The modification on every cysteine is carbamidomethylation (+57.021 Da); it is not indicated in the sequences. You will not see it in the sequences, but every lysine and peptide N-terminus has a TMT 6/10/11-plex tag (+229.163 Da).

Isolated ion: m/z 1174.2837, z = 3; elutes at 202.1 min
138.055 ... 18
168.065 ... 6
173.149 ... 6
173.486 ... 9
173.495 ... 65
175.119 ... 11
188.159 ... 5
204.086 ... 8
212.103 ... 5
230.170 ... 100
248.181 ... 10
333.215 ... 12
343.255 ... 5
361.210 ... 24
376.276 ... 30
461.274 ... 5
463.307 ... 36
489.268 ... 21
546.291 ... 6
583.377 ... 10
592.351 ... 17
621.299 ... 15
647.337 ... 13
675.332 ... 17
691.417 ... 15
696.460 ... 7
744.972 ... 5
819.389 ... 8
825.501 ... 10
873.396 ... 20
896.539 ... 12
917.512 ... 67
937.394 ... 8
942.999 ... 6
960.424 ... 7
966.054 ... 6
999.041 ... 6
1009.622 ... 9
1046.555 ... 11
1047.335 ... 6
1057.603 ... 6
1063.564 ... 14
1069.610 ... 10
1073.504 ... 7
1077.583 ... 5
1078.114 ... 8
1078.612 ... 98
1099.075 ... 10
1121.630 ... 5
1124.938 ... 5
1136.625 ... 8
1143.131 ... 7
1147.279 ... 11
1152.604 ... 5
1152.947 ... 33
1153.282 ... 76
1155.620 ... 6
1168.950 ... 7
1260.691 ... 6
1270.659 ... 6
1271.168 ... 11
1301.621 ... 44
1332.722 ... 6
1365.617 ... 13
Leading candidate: MQGEM(+15.99)DSLLDPQKLEAITEPEVESK - 99%
PTMs: oxidation on M5
Molecular formula: C143[13C]12H257N32[15N]3O52S2
Error: -0.1 ppm
Share of listed intensity explained: 69%
Precursor neutral mass: 3519.829 Da
Order taken from the database: M5-D6, S7-D10, P11-Q12, K13-A16, I17-T18, P20-E21
Annotated peaks: cleaved tag at 230.17; y15^2 at 1078.61; precursor-64^3+i at 1153.28; y6 at 917.51; b10-64 at 1301.62; y2 at 463.31; precursor-64^3 at 1152.95; y1 at 376.28; b1 at 361.21; b2 at 489.27; b6-64 at 873.40; b4 at 675.33; y3 at 592.35; y4 at 691.42; a4 at 647.34; b10 at 1365.62; a1 at 333.22; internal PQKLEA at 896.54; y7 at 1046.56; internal PQKLE at 825.50; internal PQK at 583.38; y15-18^2 at 1069.61; b6 at 937.39; b7-64 at 960.42; internal PQKL at 696.46; y13^2 at 966.05; b3 at 546.29; y9 at 1260.69; a2 at 461.27

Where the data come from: Organism of origin: Sus scrofa domesticus. Conditions of this sample: strain: Large White; material: myocardial tissue. The digest was prepared with trypsin. The instrument was Orbitrap Fusion, and the fragmentation method was HCD.